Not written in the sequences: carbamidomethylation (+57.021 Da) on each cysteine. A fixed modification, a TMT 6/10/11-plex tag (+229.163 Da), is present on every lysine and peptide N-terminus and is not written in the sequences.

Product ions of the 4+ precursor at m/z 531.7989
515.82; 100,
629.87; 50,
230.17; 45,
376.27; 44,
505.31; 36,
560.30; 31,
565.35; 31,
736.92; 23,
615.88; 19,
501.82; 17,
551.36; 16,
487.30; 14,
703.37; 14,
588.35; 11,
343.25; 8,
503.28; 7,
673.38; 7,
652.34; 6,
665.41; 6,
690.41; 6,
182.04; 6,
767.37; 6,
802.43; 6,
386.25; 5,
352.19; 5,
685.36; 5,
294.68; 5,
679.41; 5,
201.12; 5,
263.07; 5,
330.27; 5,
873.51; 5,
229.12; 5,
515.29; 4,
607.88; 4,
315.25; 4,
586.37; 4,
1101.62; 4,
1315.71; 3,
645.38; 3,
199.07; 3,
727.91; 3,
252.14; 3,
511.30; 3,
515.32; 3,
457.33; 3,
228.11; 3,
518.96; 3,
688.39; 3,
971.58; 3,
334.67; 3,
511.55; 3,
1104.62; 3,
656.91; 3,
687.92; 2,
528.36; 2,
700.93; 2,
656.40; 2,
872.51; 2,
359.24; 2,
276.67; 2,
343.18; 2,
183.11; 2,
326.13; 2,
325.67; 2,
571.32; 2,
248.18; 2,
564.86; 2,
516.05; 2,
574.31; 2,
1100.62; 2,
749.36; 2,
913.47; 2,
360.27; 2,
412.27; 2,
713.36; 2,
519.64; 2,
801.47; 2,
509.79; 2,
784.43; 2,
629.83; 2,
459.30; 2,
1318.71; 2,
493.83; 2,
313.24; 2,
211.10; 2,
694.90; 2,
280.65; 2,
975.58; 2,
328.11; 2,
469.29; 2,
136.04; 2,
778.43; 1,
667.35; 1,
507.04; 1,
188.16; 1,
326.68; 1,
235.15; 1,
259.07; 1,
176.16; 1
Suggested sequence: LCGLKVEVDM[Oxidation]EK (near certain, 99%)
Chemical formula: C84[13C]12H165N18[15N]3O27S2
Theoretical neutral mass: 2123.1939 Da
Explained intensity: 69%
Backbone bonds with an ion: 11 of 11
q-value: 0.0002
Source protein: SWI/SNF-related matrix-associated actin-dependent regulator of chromatin subfamily E member 1 (Smarce1, O54941)
Protein positions: 273-284
Protein's organism: Mus musculus
Fragment assignments:
- 515.82: b5^2
- 629.87: b7^2
- 230.17: whole tag
- 376.27: y1
- 505.31: y2
- 560.30: b3
- 565.35: b6^2
- 736.92: b9^2
- 487.30: y2-H2O
- 703.37: y4-CH4SO
- 588.35: y3-CH4SO
- 343.25: b1
- 503.28: b2
- 673.38: b4
- 652.34: y3
- 767.37: y4
- 802.43: y5-CH4SO
- 294.68: y3-CH4SO^2
- 679.41: b8^2
- 201.12: int(VE-CO)
- 263.07: int(DM[Oxidation])
- 229.12: int(VE)
- 315.25: a1
- 586.37: int(KVE)
- 645.38: a4
- 727.91: b9-H2O^2
- 457.33: int(KV)
- 688.39: int(CGLK)
- 528.36: int(GLK)
- 359.24: y1-NH3
- 749.36: y4-H2O
- 211.10: int(VE-H2O)
- 326.68: y3^2

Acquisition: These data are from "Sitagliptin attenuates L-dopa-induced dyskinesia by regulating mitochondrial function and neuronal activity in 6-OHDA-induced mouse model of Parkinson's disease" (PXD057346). The sample was taken from Mus musculus. Sample conditions: run type: fraction series; material: striatum; mixed conditions: vehicle + L-dopa and sitagliptin + L-dopa; fraction: fraction 09. The protein sample was treated with trypsin for digestion. The mass spectrometer used was Orbitrap Exploris 240, with HCD as the fragmentation method.